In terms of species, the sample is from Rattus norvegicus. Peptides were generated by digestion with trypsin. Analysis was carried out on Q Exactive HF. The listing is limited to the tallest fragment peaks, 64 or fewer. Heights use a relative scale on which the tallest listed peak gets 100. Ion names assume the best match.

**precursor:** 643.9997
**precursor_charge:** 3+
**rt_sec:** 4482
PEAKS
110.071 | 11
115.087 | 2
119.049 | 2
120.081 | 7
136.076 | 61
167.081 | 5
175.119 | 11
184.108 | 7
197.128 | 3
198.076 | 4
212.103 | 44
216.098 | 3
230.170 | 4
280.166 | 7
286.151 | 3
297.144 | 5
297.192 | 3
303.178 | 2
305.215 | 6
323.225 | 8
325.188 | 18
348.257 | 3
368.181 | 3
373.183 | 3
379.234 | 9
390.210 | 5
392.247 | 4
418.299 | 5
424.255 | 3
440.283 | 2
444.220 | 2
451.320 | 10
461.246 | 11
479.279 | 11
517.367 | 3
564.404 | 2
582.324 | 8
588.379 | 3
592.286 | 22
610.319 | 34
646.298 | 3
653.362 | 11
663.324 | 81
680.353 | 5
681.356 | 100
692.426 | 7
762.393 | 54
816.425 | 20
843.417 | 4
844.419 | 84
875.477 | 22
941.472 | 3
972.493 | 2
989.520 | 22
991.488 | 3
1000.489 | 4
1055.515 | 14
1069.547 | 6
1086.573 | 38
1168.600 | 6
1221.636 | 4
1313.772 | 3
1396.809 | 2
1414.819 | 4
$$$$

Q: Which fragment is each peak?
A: y(1) (175.119); y(2) (303.178); y(3) (390.210); y(4) (461.246); y(5) (592.286); y(6) (663.324); y(7) (762.393); y(8) (875.477); y(9) (989.520); y(10) (1086.573); b(1) (392.247); b(2) (479.279); b(3) (610.319); b(4) (681.356); b(5) (844.419); b(6) (941.472); b(7) (1055.515); b(8) (1168.600); y(2)-NH3 (286.151); y(3)-NH3 (373.183); y(4)-NH3 (444.220); y(6)-NH3 (646.298); y(9)-NH3 (972.493); y(10)-NH3 (1069.547); a(3) (582.324); a(4) (653.362); a(5) (816.425); int(PN-CO) (184.108); int(PN) (212.103); int(SQ) (216.098); int(PNL) (325.188); int(PNLV) (424.255); immonium Y (136.076); intact tag (305.215)

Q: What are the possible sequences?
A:
1. (tmtpro)-SSMAYPNLVAMASQR (prob. 99%)